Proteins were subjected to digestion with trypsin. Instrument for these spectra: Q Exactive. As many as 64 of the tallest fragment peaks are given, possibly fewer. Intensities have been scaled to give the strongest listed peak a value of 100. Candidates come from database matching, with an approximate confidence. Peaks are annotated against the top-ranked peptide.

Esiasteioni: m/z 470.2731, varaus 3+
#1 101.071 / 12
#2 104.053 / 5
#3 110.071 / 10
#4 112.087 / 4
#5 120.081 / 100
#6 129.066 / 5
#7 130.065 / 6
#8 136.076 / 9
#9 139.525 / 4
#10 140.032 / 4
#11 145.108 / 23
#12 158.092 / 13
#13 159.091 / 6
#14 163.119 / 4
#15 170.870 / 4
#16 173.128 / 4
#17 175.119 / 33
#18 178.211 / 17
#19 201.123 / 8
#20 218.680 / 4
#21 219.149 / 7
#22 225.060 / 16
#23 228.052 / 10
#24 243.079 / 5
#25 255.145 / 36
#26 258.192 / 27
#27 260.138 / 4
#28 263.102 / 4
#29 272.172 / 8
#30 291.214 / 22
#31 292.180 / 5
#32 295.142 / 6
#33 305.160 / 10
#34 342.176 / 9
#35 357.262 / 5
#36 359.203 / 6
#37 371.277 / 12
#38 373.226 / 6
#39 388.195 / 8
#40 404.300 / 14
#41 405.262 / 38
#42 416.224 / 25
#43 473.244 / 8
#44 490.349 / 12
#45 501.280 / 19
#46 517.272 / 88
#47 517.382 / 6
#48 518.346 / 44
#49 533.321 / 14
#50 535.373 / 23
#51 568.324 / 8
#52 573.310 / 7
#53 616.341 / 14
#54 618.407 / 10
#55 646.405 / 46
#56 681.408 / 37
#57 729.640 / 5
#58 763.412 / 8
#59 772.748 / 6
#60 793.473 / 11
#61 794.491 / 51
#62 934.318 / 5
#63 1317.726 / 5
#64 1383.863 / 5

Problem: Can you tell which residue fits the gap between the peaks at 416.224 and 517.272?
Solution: Observed 101.048, residue mass 101.048, matched to threonine (T).

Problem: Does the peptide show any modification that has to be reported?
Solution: Reportable modification: yes; an iTRAQ 4-plex tag on the N-terminus.

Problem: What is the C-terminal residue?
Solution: Arginine, written R.

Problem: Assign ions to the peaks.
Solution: y1 at 175.119, y2 at 272.172, y3 at 359.203, y4 at 416.224, y5 at 517.272, y6 at 616.341, y7 at 763.412, b1 at 258.192, b2 at 405.262, b3 at 518.346, b4 at 646.405, b5 at 793.473, y1-NH3 at 158.092, y2-NH3 at 255.145, y3-NH3 at 342.176, a3 at 490.349, a4 at 618.407, int. VT-CO at 173.128, int. VT at 201.123, immonium Q at 101.071, immonium R-NH3 at 112.087, immonium F at 120.081, intact tag at 145.108

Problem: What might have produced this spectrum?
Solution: (+144.10)-LFLQFVTGSPR
Certainty: near certain, 99%

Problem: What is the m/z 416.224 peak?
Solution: At m/z 416.224 the ion is y4, which denotes the last 4 residues (GSPR), charge 1+.

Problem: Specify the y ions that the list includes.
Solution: y1, y2, y3, y4, y5, y6 and y7.

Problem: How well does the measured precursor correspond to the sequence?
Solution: Calculated m/z: 470.2738; error: -1.5 ppm.